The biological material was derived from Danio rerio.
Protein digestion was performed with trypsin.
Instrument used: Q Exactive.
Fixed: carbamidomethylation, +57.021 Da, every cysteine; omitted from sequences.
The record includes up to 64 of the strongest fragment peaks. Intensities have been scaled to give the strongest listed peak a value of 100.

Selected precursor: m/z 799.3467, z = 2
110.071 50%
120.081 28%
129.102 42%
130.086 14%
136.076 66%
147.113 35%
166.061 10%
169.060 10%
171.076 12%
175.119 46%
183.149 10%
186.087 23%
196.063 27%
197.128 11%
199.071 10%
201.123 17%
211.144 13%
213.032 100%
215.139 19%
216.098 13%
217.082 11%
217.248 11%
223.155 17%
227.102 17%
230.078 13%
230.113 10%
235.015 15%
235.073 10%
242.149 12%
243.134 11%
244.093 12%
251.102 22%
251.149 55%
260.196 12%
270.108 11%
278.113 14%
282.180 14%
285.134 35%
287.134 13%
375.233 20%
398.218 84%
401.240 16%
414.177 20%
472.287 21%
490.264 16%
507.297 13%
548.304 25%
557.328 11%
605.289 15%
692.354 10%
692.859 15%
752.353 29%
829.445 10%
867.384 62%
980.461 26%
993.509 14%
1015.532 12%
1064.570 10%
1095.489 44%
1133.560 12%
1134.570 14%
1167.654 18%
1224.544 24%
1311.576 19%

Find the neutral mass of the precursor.
Neutral mass = 2 × (m/z − 1.00728) = 1596.679 Da.

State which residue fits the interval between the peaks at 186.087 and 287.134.
The peaks are 101.047 apart, matching threonine (T) with residue mass 101.048.

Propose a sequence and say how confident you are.
ANTSEDIDFDDLSR
Certainty: highly likely, 90%
Other contenders: none

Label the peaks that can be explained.
175.119 -> y1; 375.233 -> y3; 490.264 -> y4; 605.289 -> y5; 752.353 -> y6; 867.384 -> y7; 980.461 -> y8; 1095.489 -> y9; 1224.544 -> y10; 1311.576 -> y11; 186.087 -> b2; 287.134 -> b3; 169.060 -> b2-NH3; 270.108 -> b3-NH3; 120.081 -> imm. F

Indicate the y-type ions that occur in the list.
y1, y3, y4, y5, y6, y7, y8, y9, y10 and y11.

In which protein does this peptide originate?
IST1 homolog (ist1, Q7ZVT1), residues 332 to 345.

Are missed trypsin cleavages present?
None were missed.